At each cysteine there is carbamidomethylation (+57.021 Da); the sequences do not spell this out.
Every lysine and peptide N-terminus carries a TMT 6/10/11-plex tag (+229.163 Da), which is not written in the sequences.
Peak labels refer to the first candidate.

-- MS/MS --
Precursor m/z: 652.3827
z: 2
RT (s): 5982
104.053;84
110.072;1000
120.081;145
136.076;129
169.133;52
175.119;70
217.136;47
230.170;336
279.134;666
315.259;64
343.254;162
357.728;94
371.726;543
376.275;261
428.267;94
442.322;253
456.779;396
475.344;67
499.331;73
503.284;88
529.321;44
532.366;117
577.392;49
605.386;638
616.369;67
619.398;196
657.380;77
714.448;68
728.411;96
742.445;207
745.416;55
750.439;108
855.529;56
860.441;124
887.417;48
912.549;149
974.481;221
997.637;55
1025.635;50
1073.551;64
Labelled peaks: {"immonium H": 110.072, "immonium Y": 136.076, "intact tag": 230.170, "y2": 279.134, "a1": 315.259, "b1": 343.254, "b4(2+)": 371.726, "b5(2+)": 428.267, "b2": 442.322, "b6(2+)": 456.779, "a3": 577.392, "b3": 605.386, "a4": 714.448, "b4": 742.445, "b5": 855.529, "b6": 912.549, "a7": 997.637, "b7": 1025.635}
Candidate: LVYHLGLPY (confidence 99%)
Modified residues: only the fixed ones
Chemical formula: C62[13C]4H99N12[15N]O14
Precursor mass error: -2.3 ppm
Explained intensity: 69%
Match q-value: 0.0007
Precursor neutral mass: 1302.751 Da
Cleavage: one end was not made by the enzyme

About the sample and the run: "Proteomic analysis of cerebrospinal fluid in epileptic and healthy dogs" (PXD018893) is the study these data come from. Organism of origin: Canis lupus familiaris. Sample conditions: material: cerebrospinal fluid. The proteins underwent trypsin digestion. Acquisition was done on Q Exactive Plus.